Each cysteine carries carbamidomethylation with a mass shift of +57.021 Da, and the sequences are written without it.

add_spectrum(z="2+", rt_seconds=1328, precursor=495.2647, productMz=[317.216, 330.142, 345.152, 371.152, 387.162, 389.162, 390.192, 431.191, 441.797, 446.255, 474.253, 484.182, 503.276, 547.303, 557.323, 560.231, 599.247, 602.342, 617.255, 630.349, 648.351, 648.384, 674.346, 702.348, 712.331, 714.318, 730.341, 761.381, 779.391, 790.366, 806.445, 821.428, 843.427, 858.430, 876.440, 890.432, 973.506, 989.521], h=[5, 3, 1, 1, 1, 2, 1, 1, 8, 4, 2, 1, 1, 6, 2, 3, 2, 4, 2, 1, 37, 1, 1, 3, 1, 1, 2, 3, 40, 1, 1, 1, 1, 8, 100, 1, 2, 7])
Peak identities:
* 317.216 = y(3)+
* 389.162 = internal TTEG
* 390.192 = y(7)++
* 431.191 = internal PMTT
* 446.255 = y(4)+
* 547.303 = y(5)+
* 560.231 = internal PMTTE
* 617.255 = internal PMTTEG
* 630.349 = y(6)-H2O+
* 648.351 = y(6)+
* 702.348 = a(7)+
* 712.331 = b(7)-H2O+
* 730.341 = b(7)+
* 761.381 = y(7)-H2O+
* 779.391 = y(7)+
* 843.427 = b(8)+
* 858.430 = y(8)-H2O+
* 876.440 = y(8)+
* 989.521 = precursor+
Rank 1: IPMTTEGLK
Assignment confidence: 99%
Modified residues: none
Molecular formula: C43H76N10O14S
Share of listed intensity explained: 86%
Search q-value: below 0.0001
Measured neutral mass: 988.515 Da
Stretches of unproven order: none

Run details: The protease here was trypsin.